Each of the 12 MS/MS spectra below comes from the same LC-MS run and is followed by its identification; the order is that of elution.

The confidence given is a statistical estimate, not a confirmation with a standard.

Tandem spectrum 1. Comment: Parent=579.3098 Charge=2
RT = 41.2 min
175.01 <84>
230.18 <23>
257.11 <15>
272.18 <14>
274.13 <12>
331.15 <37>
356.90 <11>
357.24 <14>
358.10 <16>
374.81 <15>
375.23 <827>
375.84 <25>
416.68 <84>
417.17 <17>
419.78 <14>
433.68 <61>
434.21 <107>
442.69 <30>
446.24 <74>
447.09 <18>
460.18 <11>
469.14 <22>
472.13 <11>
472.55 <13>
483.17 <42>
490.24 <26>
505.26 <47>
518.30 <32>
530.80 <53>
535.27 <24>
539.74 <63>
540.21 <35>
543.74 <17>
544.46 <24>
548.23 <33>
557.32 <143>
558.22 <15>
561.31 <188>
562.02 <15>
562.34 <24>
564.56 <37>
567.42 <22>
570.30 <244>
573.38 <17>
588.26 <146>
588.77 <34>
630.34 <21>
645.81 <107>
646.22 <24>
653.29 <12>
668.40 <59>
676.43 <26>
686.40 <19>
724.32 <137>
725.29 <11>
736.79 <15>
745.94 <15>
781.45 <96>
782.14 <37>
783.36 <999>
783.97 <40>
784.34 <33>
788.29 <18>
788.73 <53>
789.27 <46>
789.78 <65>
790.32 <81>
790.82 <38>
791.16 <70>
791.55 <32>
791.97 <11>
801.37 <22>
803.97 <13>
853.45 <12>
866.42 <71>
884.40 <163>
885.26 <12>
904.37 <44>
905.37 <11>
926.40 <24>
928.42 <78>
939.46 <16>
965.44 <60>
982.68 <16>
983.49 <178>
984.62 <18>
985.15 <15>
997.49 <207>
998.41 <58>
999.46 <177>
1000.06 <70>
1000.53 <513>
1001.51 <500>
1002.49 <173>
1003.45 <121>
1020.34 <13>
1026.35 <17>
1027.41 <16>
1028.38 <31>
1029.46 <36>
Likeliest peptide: [TMTpro]-EAYDTVR
Probability: 99%
Matched intensity: 40%; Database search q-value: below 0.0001; Protein match: Uncharacterized protein (KY5_7844c, A0A291QMT0); Precursor neutral mass: 1156.605 Da
Marked peaks: 175.01: y1, 375.23: y3, 434.21: b1, 490.24: y4, 505.26: b2, 570.30: p-H2O++, 668.40: b3, 724.32: y6, 725.29: y6 isotope, 783.36: b4, 866.42: b5-H2O, 884.40: b5, 885.26: b5 isotope, 965.44: b6-H2O, 983.49: b6, 984.62: b6 isotope

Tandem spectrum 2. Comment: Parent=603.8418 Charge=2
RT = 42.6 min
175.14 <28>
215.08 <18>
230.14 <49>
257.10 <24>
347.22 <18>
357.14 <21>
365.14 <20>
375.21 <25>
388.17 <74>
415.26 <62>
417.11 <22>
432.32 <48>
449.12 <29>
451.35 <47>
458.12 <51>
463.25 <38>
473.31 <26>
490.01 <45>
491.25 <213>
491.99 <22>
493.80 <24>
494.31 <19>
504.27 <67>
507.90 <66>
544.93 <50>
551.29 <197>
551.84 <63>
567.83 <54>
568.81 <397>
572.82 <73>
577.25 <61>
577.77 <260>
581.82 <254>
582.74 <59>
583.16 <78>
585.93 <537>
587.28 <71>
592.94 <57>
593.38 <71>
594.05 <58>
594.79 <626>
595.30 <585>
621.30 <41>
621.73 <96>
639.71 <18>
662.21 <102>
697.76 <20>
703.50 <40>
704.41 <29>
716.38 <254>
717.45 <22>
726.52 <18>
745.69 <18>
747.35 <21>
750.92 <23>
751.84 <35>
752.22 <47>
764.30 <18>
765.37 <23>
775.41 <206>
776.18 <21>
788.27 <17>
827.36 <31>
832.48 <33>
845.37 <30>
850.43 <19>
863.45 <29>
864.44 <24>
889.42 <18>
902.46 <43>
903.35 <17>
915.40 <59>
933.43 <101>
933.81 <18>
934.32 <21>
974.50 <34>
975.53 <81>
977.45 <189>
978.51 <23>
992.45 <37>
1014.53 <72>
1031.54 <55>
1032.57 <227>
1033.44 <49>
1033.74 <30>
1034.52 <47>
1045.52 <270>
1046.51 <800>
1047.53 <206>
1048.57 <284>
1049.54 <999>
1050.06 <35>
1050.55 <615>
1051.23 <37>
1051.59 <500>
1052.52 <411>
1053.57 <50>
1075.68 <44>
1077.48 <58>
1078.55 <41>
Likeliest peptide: [TMTpro]-GENGIGTVR
Probability: 99%
Matched intensity: 21%; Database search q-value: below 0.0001; Protein match: Peptidase, M16 family (KY5_5866, A0A291QHC5); Precursor neutral mass: 1205.669 Da
Marked peaks: 175.14: y1, 257.10: y2-NH3, 375.21: y3, 432.32: y4, 463.25: a2, 473.31: b2-H2O, 491.25: b2, 577.25: a3, 587.28: b3-H2O, 594.79: p-H2O++, 662.21: b4, 716.38: y7, 717.45: y7 isotope, 775.41: b5, 827.36: y8-H2O, 832.48: b6, 845.37: y8, 915.40: b7-H2O, 933.43: b7, 1014.53: b8-H2O, 1032.57: b8, 1033.44: b8 isotope

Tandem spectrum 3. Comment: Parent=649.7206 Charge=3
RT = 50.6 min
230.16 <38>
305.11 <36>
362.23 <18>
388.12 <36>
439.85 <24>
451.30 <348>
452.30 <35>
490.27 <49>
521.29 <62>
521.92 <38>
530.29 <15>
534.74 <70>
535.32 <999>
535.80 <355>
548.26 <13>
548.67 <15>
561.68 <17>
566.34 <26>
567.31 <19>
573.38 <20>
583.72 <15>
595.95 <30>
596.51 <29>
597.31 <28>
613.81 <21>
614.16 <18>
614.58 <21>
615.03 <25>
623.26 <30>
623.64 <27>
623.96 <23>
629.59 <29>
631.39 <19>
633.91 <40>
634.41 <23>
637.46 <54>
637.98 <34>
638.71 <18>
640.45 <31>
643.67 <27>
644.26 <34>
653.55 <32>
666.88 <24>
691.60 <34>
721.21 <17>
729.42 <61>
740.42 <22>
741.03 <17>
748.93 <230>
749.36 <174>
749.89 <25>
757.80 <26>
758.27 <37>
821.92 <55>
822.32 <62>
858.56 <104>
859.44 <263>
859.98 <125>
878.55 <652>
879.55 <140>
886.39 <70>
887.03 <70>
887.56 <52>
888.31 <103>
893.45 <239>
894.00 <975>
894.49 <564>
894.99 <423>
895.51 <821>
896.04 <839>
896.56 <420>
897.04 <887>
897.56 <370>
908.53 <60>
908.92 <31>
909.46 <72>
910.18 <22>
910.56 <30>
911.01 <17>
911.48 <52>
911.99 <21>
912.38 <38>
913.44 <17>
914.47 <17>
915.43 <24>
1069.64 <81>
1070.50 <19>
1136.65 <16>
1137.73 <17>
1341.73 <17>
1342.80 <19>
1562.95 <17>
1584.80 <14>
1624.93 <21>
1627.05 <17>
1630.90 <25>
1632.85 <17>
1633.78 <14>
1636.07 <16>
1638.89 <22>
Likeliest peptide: [TMTpro]-GQFK[TMTpro]PQSDK[TMTpro]
Probability: 99%
Matched intensity: 24%; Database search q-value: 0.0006; Protein match: Putative lipoprotein oligopeptide binding protein (KY5_1458c, A0A291Q4Q0); Precursor neutral mass: 1946.140 Da
Marked peaks: 439.85: y5++, 451.30: y1, 452.30: y1 isotope, 490.27: b2, 535.32: b4++, 566.34: y2, 637.46: b3, 653.55: y3, 691.60: b7++, 729.42: y7++, 748.93: b8++, 878.55: y5, 879.55: y5 isotope, 1069.64: b4, 1070.50: b4 isotope

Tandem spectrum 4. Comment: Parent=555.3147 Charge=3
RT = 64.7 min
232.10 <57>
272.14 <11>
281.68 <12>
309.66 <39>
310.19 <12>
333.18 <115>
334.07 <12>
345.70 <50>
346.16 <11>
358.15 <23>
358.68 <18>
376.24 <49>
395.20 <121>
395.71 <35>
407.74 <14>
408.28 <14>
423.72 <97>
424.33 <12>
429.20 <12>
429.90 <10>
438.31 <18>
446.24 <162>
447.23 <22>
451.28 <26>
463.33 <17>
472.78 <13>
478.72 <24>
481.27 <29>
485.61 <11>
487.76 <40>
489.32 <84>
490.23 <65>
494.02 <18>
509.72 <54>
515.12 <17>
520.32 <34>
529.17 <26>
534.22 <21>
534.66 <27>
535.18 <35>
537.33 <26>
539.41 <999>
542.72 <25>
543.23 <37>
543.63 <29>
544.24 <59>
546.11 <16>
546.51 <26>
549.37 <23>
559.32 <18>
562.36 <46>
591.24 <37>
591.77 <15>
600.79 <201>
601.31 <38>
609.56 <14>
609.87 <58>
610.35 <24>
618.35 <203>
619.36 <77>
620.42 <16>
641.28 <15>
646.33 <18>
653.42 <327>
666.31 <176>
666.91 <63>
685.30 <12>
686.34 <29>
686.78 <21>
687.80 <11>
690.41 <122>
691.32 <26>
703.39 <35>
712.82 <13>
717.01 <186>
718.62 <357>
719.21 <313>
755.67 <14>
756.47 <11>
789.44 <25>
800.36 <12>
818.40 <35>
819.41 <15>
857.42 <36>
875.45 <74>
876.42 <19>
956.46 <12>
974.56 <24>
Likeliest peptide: [TMTpro]-ASVQVGDGSLLTGR
Probability: 99%
Matched intensity: 32%; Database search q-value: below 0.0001; Protein match: Lipoprotein (KY5_5203c, A0A291QET4); Precursor neutral mass: 1662.922 Da
Marked peaks: 232.10: y2, 333.18: y3, 376.24: b1, 395.20: b5++, 423.72: b6++, 446.24: y4, 447.23: y4 isotope, 481.27: b7++, 487.76: y10++, 562.36: b3, 600.79: b10-H2O++, 609.87: b10++, 666.31: b11++, 690.41: b4, 691.32: b4 isotope, 703.39: y7, 717.01: b12++, 789.44: b5, 818.40: y8, 819.41: y8 isotope, 857.42: y9-H2O, 875.45: y9, 876.42: y9 isotope, 974.56: y10

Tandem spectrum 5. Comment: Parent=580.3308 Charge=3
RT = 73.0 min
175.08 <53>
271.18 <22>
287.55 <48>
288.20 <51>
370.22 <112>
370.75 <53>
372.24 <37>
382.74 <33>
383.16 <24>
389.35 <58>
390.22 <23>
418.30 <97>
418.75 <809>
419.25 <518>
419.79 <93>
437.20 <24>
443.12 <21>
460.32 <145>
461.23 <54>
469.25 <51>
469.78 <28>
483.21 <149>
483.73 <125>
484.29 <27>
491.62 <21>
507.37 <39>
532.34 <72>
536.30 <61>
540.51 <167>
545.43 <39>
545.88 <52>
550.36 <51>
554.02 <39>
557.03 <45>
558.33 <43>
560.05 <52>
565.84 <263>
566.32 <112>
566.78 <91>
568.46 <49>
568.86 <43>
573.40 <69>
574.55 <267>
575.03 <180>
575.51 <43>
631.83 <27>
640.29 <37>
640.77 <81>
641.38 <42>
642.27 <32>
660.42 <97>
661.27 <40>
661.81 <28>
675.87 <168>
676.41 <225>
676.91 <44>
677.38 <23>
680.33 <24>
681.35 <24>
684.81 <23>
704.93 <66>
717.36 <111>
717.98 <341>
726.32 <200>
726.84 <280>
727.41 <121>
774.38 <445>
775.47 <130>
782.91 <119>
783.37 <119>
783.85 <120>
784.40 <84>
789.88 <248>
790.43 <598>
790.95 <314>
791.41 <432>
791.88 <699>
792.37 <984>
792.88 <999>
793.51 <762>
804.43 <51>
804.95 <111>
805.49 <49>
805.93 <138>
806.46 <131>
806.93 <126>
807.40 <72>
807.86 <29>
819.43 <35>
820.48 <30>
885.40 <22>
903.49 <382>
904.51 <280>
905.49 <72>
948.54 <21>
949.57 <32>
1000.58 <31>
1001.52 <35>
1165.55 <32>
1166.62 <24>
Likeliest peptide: [TMTpro]-IRFDENSLATLR
Probability: 99%
Matched intensity: 27%; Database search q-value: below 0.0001; Protein match: Aminopeptidase N (KY5_2765, A0A291Q8I6); Precursor neutral mass: 1737.971 Da
Marked peaks: 175.08: y1, 288.20: y2, 389.35: y3, 418.30: b1, 418.75: b4++, 460.32: y4, 461.23: y4 isotope, 483.21: b5++, 540.51: b6++, 573.40: y5, 640.77: b8++, 660.42: y6, 661.27: y6 isotope, 675.87: b9++, 717.36: b10-H2O++, 726.84: b10++, 774.38: y7, 775.47: y7 isotope, 782.91: b11++, 903.49: y8, 904.51: y8 isotope, 948.54: b5-NH3, 1165.55: y10

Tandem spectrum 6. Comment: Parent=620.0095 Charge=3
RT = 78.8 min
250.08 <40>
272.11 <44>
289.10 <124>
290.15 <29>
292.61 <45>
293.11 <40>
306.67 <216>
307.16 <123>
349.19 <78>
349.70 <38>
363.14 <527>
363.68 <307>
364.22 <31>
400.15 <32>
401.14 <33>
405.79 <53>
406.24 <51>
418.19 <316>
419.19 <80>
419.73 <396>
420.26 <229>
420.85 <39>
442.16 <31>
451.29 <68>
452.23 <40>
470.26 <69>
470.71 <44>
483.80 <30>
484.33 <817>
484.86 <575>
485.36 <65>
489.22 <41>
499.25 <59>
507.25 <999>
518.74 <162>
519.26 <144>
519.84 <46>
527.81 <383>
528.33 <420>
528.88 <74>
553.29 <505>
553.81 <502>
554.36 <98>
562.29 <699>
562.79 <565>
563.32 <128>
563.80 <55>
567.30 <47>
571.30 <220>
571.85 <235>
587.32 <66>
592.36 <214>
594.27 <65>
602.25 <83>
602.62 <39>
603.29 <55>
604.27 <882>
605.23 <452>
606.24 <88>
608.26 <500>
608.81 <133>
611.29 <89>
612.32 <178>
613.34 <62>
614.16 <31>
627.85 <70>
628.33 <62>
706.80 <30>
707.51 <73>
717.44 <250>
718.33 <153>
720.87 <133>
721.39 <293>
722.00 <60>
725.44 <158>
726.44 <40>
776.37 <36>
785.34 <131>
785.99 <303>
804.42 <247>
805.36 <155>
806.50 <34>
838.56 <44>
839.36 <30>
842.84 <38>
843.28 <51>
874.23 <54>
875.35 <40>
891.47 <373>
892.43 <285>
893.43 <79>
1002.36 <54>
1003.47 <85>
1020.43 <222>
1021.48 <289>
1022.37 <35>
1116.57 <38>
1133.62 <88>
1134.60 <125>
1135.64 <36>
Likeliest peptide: [TMTpro]-HGLLLESSLWENR
Probability: 99%
Matched intensity: 42%; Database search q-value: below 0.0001; Precursor neutral mass: 1857.007 Da
Marked peaks: 272.11: y2-NH3, 289.10: y2, 306.67: b3++, 363.14: b4++, 418.19: y3, 419.19: y3 isotope, 419.73: b5++, 484.33: b6++, 499.25: b2, 527.81: b7++, 567.30: y9++, 571.30: b8++, 587.32: y4-NH3, 604.27: y4, 605.23: y4 isotope, 612.32: b3, 613.34: b3 isotope, 627.85: b9++, 707.51: b4-H2O, 717.44: y5, 718.33: y5 isotope, 721.39: b10++, 725.44: b4, 726.44: b4 isotope, 785.34: b11++, 804.42: y6, 805.36: y6 isotope, 838.56: b5, 891.47: y7, 1003.47: y8-NH3, 1020.43: y8, 1133.62: y9

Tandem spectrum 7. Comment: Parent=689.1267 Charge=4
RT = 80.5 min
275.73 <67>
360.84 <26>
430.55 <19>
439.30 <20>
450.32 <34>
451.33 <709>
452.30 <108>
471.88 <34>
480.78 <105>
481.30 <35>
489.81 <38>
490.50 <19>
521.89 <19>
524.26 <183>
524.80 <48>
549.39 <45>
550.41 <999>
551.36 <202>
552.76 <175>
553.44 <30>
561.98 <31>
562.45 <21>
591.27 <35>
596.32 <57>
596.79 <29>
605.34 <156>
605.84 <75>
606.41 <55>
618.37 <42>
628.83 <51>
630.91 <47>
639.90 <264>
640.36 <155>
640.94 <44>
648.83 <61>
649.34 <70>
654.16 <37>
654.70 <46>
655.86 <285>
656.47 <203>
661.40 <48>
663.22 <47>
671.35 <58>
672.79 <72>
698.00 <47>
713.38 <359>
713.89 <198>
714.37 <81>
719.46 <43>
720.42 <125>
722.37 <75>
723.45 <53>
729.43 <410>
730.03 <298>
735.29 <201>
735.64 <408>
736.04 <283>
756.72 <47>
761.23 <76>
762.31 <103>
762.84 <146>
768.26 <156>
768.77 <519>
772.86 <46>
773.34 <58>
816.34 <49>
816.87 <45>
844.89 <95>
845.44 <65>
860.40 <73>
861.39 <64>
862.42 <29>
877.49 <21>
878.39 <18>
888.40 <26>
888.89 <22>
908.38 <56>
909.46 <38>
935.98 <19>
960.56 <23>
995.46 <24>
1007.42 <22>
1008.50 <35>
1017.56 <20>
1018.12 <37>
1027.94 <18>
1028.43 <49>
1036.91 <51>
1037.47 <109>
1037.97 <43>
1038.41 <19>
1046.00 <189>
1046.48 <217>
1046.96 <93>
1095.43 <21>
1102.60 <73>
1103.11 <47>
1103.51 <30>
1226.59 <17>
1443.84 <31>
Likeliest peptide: [TMTpro]-TTVLGTTSGSSFPTNDYGIVK[TMTpro]
Probability: 99%
Matched intensity: 40%; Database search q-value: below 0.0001; Protein match: Serine protease (KY5_1625c, A0A291Q580); Precursor neutral mass: 2752.478 Da
Marked peaks: 451.33: y1, 452.30: y1 isotope, 550.41: y2, 551.36: y2 isotope, 605.34: b10++, 639.90: b11-H2O++, 655.86: y9++, 713.38: b12-H2O++, 719.46: b4, 720.42: y4, 729.43: y10++, 844.89: y13++, 877.49: b6, 960.56: b7-H2O, 1046.48: b18++, 1102.60: b19++, 1443.84: b12

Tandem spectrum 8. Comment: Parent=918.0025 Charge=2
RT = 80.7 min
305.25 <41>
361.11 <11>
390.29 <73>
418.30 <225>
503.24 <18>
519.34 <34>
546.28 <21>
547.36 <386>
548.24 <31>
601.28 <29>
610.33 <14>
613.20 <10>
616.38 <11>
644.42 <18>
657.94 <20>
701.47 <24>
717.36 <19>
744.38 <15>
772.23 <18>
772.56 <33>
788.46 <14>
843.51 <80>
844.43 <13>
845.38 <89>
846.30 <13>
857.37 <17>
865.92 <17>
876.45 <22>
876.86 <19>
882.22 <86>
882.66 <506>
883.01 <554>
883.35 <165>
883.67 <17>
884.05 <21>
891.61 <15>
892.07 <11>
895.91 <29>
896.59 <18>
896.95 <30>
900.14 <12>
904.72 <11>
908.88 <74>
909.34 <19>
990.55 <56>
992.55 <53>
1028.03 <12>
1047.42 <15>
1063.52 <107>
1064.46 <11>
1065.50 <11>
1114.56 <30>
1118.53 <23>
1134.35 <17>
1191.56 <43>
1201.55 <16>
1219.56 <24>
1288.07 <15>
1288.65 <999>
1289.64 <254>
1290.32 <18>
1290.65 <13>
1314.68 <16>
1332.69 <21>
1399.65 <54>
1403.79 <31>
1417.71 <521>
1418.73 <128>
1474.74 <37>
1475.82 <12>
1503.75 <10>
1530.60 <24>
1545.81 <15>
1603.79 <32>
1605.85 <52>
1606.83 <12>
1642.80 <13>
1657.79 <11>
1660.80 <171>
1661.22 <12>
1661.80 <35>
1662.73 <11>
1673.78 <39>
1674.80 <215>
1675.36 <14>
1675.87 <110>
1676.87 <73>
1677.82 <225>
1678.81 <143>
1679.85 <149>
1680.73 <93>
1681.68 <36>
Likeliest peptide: [TMTpro]-IEPGAAFGATLAAADR
Probability: 99%
Matched intensity: 51%; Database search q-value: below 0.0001; Protein match: Acetoacetate decarboxylase (KY5_2595c, A0A291Q812); Precursor neutral mass: 1833.990 Da
Marked peaks: 390.29: a1, 418.30: b1, 519.34: a2, 547.36: b2, 548.24: b2 isotope, 701.47: b4, 772.56: b5, 843.51: b6, 844.43: b6 isotope, 845.38: y9, 846.30: y9 isotope, 990.55: b7, 992.55: y10, 1063.52: y11, 1064.46: y11 isotope, 1118.53: b9, 1191.56: y13, 1219.56: b10, 1288.65: y14, 1289.64: y14 isotope, 1332.69: b11, 1399.65: y15-H2O, 1403.79: b12, 1417.71: y15, 1418.73: y15 isotope, 1474.74: b13, 1475.82: b13 isotope, 1660.80: b15

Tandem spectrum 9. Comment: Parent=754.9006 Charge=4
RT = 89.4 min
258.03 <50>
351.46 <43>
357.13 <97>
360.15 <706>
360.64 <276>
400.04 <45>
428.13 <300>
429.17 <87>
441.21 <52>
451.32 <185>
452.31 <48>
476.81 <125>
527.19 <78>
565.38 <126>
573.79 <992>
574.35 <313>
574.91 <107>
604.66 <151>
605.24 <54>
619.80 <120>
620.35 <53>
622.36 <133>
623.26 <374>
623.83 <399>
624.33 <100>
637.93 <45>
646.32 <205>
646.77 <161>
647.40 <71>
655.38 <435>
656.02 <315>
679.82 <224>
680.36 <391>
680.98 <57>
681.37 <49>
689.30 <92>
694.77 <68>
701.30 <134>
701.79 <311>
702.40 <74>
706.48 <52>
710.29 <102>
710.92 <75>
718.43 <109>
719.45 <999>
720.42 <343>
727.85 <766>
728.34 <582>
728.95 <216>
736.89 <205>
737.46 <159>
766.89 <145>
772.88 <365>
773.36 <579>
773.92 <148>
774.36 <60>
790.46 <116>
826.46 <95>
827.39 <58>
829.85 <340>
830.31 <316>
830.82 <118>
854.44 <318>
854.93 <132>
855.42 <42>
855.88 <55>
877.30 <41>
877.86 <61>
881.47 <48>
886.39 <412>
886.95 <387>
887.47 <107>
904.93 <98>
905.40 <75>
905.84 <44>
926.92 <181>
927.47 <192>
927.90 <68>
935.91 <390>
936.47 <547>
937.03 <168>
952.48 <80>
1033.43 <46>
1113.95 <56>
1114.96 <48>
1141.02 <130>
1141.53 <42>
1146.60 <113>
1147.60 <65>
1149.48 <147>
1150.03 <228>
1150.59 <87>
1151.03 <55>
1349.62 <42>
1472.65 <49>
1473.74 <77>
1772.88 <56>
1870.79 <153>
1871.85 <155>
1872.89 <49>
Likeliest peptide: [TMTpro]-EGINYAQQTYWIVPC[Carbamidomethyl]VAPGNK[TMTpro]
Probability: 99%
Matched intensity: 51%; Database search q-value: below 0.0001; Protein match: Serine protease (KY5_5120, A0A291QF06); Precursor neutral mass: 3015.573 Da
Marked peaks: 360.15: y4++ or b4++, 451.32: y1, 452.31: y1 isotope, 476.81: b6++, 565.38: y2, 573.79: y8++, 622.36: y3, 623.26: y9++, 655.38: b9++, 680.36: y10++, 701.30: b4-NH3 or y4-H2O, 718.43: b4, 719.45: y4, 720.42: y4 isotope, 727.85: b10-H2O++, 736.89: b10++, 773.36: y11++, 790.46: y5, 829.85: b11++, 854.44: y12++, 881.47: b5, 886.39: b12++, 904.93: y13++, 926.92: b13-H2O++, 936.47: b13++, 952.48: b6, 1033.43: y15++, 1113.95: b16++, 1146.60: y8, 1147.60: y8 isotope, 1149.48: b17++, 1472.65: b10, 1870.79: b13, 1871.85: b13 isotope

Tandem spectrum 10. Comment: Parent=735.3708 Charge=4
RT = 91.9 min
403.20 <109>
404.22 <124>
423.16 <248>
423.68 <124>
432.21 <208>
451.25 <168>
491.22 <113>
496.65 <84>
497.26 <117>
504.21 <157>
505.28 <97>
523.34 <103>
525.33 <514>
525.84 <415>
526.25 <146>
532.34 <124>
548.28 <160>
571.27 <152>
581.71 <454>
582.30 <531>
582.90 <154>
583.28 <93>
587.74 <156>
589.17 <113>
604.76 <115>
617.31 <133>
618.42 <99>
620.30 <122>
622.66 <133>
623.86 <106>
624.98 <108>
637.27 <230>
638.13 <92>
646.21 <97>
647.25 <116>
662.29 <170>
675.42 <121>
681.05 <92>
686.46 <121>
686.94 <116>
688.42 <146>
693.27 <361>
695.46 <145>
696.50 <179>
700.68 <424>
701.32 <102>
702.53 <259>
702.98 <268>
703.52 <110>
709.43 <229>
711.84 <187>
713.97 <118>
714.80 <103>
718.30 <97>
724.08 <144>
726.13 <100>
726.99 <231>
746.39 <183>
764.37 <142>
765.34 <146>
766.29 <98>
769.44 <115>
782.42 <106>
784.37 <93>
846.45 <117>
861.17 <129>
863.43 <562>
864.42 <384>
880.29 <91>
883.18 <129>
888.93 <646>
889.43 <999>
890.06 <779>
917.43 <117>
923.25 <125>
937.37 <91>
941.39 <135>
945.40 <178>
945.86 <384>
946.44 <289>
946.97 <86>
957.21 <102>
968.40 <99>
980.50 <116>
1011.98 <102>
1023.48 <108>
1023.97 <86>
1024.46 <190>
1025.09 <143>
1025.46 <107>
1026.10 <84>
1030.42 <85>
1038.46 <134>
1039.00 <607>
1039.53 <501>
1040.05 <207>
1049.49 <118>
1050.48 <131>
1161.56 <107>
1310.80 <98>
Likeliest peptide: [TMTpro]-ADEGSVWIGDTEVTGLSDNALTDLR
Probability: 90%
Matched intensity: 24%; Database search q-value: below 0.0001; Protein match: Methionine ABC transporter ATP-binding protein (KY5_0644, A0A291Q248); Precursor neutral mass: 2937.454 Da
Marked peaks: 403.20: y3, 491.22: b2, 504.21: y4, 617.31: y5, 620.30: b3, 688.42: y6, 746.39: b5-H2O, 764.37: b5, 863.43: b6, 864.42: b6 isotope, 883.18: b14++, 889.43: y17++, 917.43: y8, 945.86: y18++, 1039.00: y19++, 1049.49: b7, 1161.56: b20++

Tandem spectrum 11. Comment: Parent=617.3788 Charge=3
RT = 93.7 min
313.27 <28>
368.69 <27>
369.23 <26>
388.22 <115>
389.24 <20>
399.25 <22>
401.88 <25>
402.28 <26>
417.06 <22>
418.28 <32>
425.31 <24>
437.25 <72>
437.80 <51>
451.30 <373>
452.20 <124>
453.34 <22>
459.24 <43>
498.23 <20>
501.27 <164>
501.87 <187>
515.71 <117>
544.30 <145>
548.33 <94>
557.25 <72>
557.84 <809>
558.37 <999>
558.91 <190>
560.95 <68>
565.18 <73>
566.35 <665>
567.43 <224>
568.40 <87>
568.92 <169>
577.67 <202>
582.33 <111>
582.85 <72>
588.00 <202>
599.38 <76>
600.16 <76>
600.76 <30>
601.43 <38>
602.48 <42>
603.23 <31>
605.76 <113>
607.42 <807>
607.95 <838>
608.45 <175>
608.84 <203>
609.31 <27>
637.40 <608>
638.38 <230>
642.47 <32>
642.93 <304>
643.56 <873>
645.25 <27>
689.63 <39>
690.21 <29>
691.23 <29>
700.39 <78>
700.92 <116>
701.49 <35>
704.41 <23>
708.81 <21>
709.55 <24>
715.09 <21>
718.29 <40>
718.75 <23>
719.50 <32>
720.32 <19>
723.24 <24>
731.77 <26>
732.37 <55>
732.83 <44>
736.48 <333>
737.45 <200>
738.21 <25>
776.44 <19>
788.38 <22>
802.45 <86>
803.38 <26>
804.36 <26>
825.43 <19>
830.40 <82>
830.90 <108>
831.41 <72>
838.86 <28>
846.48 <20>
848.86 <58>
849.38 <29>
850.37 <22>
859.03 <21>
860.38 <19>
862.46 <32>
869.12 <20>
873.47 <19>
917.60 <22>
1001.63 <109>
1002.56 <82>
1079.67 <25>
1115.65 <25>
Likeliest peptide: [TMTpro]-LDGVIAQIVADK[TMTpro]
Probability: 99%
Matched intensity: 42%; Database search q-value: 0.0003; Protein match: Polymerase nucleotidyl transferase domain-containing protein (KY5_4163, A0A291QBU9); Precursor neutral mass: 1849.115 Da
Marked peaks: 418.28: b1, 451.30: y1, 452.20: y1 isotope, 501.27: b7++, 548.33: y2-H2O, 557.84: b8++, 566.35: y2, 567.43: y2 isotope, 607.42: b9++, 637.40: y3, 638.38: y3 isotope, 642.93: b10++, 736.48: y4, 737.45: y4 isotope, 802.45: b5, 803.38: b5 isotope, 873.47: b6, 1001.63: b7, 1002.56: b7 isotope

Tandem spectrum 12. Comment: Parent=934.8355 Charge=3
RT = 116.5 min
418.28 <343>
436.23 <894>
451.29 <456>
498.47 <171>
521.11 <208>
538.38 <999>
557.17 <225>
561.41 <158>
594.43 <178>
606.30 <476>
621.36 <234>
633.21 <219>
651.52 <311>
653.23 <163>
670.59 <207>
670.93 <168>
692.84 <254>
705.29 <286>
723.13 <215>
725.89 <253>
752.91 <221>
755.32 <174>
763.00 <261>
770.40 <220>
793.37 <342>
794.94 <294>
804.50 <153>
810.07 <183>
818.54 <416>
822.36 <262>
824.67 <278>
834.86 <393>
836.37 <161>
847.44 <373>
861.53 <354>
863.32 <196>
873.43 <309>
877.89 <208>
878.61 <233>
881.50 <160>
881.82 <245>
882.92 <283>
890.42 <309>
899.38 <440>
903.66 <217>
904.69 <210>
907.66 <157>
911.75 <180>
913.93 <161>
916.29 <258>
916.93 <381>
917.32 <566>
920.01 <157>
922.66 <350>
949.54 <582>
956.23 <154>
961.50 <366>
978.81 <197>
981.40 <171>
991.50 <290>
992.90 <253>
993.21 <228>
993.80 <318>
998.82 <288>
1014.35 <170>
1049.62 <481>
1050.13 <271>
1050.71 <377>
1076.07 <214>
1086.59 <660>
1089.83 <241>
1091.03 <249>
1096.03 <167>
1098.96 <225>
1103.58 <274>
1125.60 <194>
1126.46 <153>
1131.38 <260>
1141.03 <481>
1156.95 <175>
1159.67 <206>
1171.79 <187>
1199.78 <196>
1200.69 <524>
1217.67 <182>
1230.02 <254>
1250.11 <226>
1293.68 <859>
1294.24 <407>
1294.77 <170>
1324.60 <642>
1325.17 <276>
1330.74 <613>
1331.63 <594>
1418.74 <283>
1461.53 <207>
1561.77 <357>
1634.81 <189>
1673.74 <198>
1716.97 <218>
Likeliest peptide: [TMTpro]-GEVAADNPALDFVIHMLVGGFVAR
Probability: 99%
Matched intensity: 19%; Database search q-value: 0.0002; Protein match: Transcriptional regulator, TetR family (KY5_3367c, A0A291QA88); Precursor neutral mass: 2801.485 Da
Marked peaks: 606.30: y6, 705.29: y7, 752.91: b12++, 793.37: b13-H2O++, 818.54: y8, 847.44: b6, 873.43: y16++, 949.54: y9, 961.50: b7, 978.81: y18++, 993.21: b16++, 1049.62: b17++, 1086.59: y10, 1156.95: y22++, 1199.78: y11, 1716.97: b14

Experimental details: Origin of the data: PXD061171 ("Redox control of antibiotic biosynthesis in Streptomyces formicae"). Biological source: Streptomyces formicae. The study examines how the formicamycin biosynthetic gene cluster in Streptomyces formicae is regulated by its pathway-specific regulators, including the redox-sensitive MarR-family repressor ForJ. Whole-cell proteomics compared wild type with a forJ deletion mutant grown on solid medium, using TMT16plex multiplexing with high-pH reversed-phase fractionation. Enzyme used for proteolysis: trypsin. Instrument = Orbitrap Eclipse; fragmentation = CID. Fragment m/z values are accurate only to about 0.5.